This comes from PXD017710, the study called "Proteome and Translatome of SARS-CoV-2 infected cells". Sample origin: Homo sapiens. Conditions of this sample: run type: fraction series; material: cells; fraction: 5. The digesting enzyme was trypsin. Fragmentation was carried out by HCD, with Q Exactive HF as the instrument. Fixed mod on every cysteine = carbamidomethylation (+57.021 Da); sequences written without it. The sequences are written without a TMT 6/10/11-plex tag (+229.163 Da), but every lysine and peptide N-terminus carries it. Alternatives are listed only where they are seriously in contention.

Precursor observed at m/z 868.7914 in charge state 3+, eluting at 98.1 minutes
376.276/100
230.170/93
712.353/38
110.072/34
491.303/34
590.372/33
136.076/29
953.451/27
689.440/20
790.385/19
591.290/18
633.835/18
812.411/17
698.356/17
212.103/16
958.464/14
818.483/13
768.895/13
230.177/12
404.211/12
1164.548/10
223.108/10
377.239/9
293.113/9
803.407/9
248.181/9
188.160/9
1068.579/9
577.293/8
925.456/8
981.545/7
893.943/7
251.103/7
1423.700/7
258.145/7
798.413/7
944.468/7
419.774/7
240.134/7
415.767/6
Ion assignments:
136.076: immonium Y
212.103: int PN
223.108: int SY-CO
230.170: tag ion
251.103: int SY
293.113: int YE
376.276: y1
377.239: b1
404.211: b4^2
491.303: y2
590.372: y3
591.290: b7^2
689.440: y4
712.353: b9^2
768.895: b10^2
790.385: b4-NH3
803.407: b11-H2O^2
812.411: b11^2
818.483: y5
893.943: b12^2
953.451: b5-NH3
958.464: b13^2
981.545: y6
1068.579: y7
1164.548: b7-NH3
1423.700: b9
Sequences that fit:
1) FCNRYPNIELSYEVVDK, probability 0.99
Mods: only the fixed ones
Molecular formula: C112[13C]8H184N26[15N]2O34S
Backbone bonds with an ion: 11 of 16
Protein match: U5 small nuclear ribonucleoprotein 200 kDa helicase (SNRNP200, O75643)
Order not fixed by the main ion series: C2-R4, Y5-N7, I8-E9